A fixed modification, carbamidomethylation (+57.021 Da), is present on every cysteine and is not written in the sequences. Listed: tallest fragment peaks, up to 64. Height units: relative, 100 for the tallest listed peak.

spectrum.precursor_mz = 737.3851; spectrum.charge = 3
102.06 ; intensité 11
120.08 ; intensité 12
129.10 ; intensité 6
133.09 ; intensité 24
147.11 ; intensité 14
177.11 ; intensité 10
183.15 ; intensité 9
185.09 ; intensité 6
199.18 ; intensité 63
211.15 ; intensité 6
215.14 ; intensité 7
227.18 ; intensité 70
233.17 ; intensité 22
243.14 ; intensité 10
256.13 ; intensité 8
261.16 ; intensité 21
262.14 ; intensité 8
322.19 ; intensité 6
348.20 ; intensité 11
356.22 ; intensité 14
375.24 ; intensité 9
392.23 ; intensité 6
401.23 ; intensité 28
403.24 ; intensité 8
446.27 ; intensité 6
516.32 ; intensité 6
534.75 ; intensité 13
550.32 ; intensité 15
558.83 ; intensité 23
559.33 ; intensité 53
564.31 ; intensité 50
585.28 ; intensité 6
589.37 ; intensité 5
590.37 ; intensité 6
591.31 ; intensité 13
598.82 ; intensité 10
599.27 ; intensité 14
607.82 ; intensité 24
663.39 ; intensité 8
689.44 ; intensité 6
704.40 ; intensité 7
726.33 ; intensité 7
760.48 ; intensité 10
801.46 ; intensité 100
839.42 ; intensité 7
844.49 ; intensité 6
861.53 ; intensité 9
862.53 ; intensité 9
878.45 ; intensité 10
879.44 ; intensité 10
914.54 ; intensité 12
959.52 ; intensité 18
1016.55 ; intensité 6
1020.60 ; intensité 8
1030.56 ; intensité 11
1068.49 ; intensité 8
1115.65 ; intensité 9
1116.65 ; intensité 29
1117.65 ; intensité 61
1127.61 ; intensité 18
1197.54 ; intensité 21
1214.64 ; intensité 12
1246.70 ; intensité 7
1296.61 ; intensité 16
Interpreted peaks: y7 801.46; y7^2 401.23; b10 1197.54; b11 1296.61; b10^2 599.27; y5 591.31; b9^2 534.75; y8 914.54; imm(E) 102.06; y3 375.24; b9 1068.49; y6 704.40; b7 839.42; b6 726.33; y7-18^2 392.23
Peptide: ICSHVEINDEVIPLTDSLR
Chance of being right: 99%
Close rivals: none
Modifications: only the fixed ones
Molecular formula: C94H156N26O33S
Matched intensity: 26%
Bonds covered: 9 of 18
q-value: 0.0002
Protein match: Magnesium-transporting ATPase, P-type 1 (mgtA, A0A5F0MDN8)
Protein positions: 447-465
Neutral mass: 2209.133 Da
Stretches of unproven order: I1-E6, N8-D9, T15-D16, S17-R19

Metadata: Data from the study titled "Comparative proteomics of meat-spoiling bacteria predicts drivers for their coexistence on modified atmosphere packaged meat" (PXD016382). Digest: trypsin. Acquisition details: instrument Q Exactive HF-X, fragmentation HCD.